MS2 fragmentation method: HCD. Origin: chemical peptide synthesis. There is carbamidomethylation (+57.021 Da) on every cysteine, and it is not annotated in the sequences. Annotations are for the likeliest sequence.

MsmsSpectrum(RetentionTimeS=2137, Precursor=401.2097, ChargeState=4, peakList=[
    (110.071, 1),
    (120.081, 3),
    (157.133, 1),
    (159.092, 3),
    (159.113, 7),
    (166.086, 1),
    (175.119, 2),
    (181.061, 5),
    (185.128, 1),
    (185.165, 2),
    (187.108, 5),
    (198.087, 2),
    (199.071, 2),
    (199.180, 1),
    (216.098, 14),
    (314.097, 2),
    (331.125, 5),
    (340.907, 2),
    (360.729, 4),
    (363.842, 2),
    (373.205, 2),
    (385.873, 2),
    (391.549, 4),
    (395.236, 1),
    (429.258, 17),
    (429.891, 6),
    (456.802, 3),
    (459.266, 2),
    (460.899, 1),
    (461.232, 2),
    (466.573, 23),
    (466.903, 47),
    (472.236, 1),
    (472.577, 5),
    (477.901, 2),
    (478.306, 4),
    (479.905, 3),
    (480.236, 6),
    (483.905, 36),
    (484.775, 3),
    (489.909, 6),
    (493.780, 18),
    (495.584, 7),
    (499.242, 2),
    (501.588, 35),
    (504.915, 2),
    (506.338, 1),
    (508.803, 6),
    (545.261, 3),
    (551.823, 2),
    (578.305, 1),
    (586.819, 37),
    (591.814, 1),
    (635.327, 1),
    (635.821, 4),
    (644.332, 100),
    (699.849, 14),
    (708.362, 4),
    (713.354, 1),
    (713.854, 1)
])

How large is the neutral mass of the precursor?
1600.810 Da = 4 × (m/z − 1.00728).

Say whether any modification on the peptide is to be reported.
None to report.

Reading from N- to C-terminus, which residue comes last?
Arginine, symbol R.

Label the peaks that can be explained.
175.12  y1
360.73  y5²⁺
429.26  y6²⁺
493.78  y7²⁺
586.82  y8²⁺
391.55  y8³⁺
644.33  y9²⁺
429.89  y9³⁺
708.36  y10²⁺
472.58  y10³⁺
501.59  y11³⁺
187.11  b2
484.78  y7-H2O²⁺
578.31  y8-NH3²⁺
635.33  y9-H2O²⁺
635.82  y9-NH3²⁺
699.85  y10-NH3²⁺
159.11  a2
198.09  int. SQ-H2O
216.10  int. SQ
331.13  int. SQD
110.07  imm. H
159.09  imm. W

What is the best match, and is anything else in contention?
- VSQDWEHLIRYR: 99%

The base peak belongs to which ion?
Assignment for m/z 644.332: y9²⁺, i.e. the last 9 residues (DWEHLIRYR), charge 2+.

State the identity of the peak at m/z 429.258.
The ion observed at m/z 429.258 is y6²⁺. It represents the last 6 residues (HLIRYR), charge 2+.

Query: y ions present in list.
y1, y5, y6, y7, y8, y9, y10 and y11.

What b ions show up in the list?
b2.